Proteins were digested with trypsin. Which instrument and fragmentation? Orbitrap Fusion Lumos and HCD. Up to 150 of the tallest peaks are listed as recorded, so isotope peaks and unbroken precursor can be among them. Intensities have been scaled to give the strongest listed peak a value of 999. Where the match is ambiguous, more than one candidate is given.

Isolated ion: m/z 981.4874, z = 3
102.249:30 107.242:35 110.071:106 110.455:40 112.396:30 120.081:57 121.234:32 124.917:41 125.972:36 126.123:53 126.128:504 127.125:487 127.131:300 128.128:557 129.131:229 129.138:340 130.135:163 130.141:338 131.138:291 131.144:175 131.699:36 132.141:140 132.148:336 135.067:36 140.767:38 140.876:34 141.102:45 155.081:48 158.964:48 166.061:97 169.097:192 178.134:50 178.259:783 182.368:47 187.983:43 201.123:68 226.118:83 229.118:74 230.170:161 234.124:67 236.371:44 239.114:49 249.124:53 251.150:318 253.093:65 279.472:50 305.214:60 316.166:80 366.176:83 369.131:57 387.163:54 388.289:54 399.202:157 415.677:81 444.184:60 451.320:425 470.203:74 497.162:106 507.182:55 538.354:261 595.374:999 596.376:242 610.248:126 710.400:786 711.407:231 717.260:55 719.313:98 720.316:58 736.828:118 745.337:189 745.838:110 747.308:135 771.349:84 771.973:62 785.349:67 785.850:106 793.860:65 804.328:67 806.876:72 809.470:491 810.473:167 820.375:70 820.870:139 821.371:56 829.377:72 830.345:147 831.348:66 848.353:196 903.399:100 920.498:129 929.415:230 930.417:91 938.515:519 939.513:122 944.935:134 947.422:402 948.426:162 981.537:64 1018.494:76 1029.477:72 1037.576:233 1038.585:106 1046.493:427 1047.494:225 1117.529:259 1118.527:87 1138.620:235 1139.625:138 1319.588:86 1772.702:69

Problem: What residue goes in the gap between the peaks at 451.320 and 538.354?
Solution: They sit 87.034 apart, and that matches serine (S) (residue mass 87.032).

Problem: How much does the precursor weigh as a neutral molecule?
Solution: 2941.440 Da = 3 × (m/z − 1.00728).

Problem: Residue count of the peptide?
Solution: Length: 25 residues.

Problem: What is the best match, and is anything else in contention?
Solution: LHDEDHTVVASNNGPAFTVEVDGSK(+304.21)
Confidence in the match: confident

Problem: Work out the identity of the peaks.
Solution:
110.071 → imm(H)
120.081 → imm(F)
126.123 → reporter ion
126.128 → reporter ion
127.125 → reporter ion
127.131 → reporter ion
128.128 → reporter ion
129.131 → reporter ion
129.138 → reporter ion
130.135 → reporter ion
130.141 → reporter ion
131.138 → reporter ion
131.144 → reporter ion
132.141 → reporter ion
132.148 → reporter ion
141.102 → int. PA-CO
155.081 → int. GP
169.097 → int. PA
201.123 → int. TV
226.118 → int. GPA
229.118 → int. VE
239.114 → int. HT
249.124 → int. FT
251.150 → b2
253.093 → int. HD
305.214 → cleaved tag
316.166 → int. PAF
366.176 → b3
387.163 → int. ASNN
415.677 → b7-H2O(2+)
451.320 → y1
497.162 → int. HDED
538.354 → y2
595.374 → y3
596.376 → y3+i
610.248 → b5
710.400 → y4
711.407 → y4+i
719.313 → a6
720.316 → a6+i
736.828 → b14-NH3(2+)
745.337 → b14(2+)
745.838 → b14(2+)+i
747.308 → b6
785.349 → b15-NH3(2+)
785.850 → b15-NH3(2+)+i
793.860 → b15(2+)
809.470 → y5
810.473 → y5+i
820.375 → b16-H2O(2+)
820.870 → b16-NH3(2+)
821.371 → b16-NH3(2+)+i
829.377 → b16(2+)
830.345 → b7-H2O
831.348 → b7-H2O+i
848.353 → b7
920.498 → y6-H2O
929.415 → b8-H2O
930.417 → b8-H2O+i
938.515 → y6
939.513 → y6+i
944.935 → b18-NH3(2+)
947.422 → b8
948.426 → b8+i
1018.494 → a9
1037.576 → y7
1038.585 → y7+i
1046.493 → b9
1047.494 → b9+i
1117.529 → b10
1118.527 → b10+i
1138.620 → y8
1139.625 → y8+i

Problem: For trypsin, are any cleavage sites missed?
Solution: Missed cleavages: none.